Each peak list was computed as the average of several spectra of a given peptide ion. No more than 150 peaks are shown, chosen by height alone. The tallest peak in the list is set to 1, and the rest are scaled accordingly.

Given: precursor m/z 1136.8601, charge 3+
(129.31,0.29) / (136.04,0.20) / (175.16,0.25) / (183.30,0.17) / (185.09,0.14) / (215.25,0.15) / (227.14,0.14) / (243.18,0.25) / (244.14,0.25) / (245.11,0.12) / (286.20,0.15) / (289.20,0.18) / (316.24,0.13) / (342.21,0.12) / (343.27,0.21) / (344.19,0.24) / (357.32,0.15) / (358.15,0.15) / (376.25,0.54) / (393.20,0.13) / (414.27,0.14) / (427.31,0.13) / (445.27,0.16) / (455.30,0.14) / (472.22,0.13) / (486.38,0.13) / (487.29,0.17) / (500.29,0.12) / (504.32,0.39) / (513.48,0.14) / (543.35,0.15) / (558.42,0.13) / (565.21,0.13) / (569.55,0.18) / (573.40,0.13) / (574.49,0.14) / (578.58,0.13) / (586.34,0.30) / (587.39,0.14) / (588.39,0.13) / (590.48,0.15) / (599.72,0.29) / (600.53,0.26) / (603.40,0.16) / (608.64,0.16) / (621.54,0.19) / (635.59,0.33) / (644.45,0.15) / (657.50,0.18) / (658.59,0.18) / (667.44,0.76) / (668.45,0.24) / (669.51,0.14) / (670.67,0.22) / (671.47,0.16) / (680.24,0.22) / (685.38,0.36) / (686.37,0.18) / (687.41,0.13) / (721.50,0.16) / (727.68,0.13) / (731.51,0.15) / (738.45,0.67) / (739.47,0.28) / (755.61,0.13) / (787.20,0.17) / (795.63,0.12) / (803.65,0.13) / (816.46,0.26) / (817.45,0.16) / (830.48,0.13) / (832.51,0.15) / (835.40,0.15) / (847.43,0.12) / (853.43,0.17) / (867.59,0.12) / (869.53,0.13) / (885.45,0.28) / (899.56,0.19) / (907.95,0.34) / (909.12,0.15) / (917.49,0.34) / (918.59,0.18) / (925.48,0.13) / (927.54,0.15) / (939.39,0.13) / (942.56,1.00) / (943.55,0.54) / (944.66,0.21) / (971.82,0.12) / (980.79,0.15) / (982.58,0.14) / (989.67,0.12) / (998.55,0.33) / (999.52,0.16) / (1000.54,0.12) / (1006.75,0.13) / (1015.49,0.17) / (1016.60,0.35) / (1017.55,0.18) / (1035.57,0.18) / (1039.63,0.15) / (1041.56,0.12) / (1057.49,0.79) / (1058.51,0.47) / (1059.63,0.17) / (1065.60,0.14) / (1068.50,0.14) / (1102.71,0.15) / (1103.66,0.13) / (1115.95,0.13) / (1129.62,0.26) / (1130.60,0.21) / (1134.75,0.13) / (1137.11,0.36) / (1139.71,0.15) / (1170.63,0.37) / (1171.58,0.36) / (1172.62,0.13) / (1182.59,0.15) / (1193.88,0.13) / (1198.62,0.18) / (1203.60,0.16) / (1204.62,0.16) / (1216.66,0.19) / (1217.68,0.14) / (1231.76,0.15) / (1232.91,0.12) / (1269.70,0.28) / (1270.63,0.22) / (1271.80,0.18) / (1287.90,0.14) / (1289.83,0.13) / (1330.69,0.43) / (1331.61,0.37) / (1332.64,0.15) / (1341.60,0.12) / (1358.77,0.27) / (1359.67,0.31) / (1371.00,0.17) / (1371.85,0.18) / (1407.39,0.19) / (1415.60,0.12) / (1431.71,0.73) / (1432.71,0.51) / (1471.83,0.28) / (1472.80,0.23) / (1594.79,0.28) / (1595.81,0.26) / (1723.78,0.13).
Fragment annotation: 175.16 y1 +R, 289.20 y3 +GG, 376.25 y4 +S, 504.32 y5 +Q, 667.44 y6 +Y, 738.45 y7 +A, 885.45 y8 +F, 942.56 y9 +G, 1057.49 y10 +D, 1170.63 y11 +L, 1330.69 y12 +C[+57.0215], 1431.71 y13 +T, 1594.79 y14 +Y, 586.34 b5, 685.38 b6 +V, 343.27 b6++, 816.46 b7 +M, 917.49 b8 +T, 1016.60 b9 +V, 1129.62 b10 +L, 1216.66 b11 +S, 644.45 b12++ +A, 1358.77 b13 +A, 1471.83 b14 +I, 787.20 b15++ +T, 907.95 b17++ +NQ, 989.67 b18++ +Y, 1371.85 b25++, 215.25 y2-NH3, 487.29 y5-NH3, 925.48 y9-NH3, 998.55 b9-H2O, 1198.62 b11-H2O, 1269.70 b12-H2O, 587.39 b5 iso1, 668.45 y6 iso1, 686.37 b6 iso1, 739.47 y7 iso1, 817.45 b7 iso1, 918.59 b8 iso1, 943.55 y9 iso1, 999.52 b9-H2O iso1, 1017.55 b9 iso1, 1058.51 y10 iso1, 1130.60 b10 iso1, 1217.68 b11 iso1, 1270.63 b12-H2O iso1, 1331.61 y12 iso1, 1432.71 y13 iso1, 1472.80 b14 iso1, 1595.81 y14 iso1
Proposed sequence: ATM[+15.9949]EHVMTVLSAAITNQYTC[+57.0215]LDGFAYQSGGR
Assignment confidence: 98%
Other contenders: none in contention
PTMs: oxidation on M3 and carbamidomethylation on C20 | Calculated mass: 3407.5584 Da | Share of listed intensity explained: 50% | Bond coverage: 24 of 30

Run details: Taxon: Zea mays. Fragmentation mode: HCD. The fragment scans are low resolution (about ±0.5 m/z).